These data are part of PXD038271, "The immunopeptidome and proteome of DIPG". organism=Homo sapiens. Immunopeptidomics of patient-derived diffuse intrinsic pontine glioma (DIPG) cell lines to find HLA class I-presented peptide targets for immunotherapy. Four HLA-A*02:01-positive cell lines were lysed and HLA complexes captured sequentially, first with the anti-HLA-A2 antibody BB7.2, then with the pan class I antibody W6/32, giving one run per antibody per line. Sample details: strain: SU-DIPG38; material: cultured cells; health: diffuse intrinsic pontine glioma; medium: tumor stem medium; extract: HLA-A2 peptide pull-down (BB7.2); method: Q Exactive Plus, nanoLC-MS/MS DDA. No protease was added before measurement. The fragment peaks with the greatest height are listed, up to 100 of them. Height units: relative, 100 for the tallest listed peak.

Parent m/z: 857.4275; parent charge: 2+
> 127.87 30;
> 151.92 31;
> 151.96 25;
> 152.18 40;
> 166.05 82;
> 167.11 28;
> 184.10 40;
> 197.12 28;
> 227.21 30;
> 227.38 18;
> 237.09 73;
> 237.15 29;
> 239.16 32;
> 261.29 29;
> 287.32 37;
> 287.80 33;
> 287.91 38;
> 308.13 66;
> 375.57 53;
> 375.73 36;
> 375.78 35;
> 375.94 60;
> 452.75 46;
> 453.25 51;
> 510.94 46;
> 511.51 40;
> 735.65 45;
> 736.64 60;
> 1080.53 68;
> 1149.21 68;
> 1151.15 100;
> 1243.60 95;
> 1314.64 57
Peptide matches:
- SALGAAYGTAKSGTGIAAM(+15.99) (prob. 0.90)
Mass error: +0.1 ppm | Explained intensity: 32% | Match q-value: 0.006 | Precursor neutral mass: 1712.840 Da
Labelled peaks: y1 = 166.05; y2 = 237.09; y3 = 308.13; b6-H2O = 453.25; y12 = 1080.53; y13 = 1243.60; y14 = 1314.64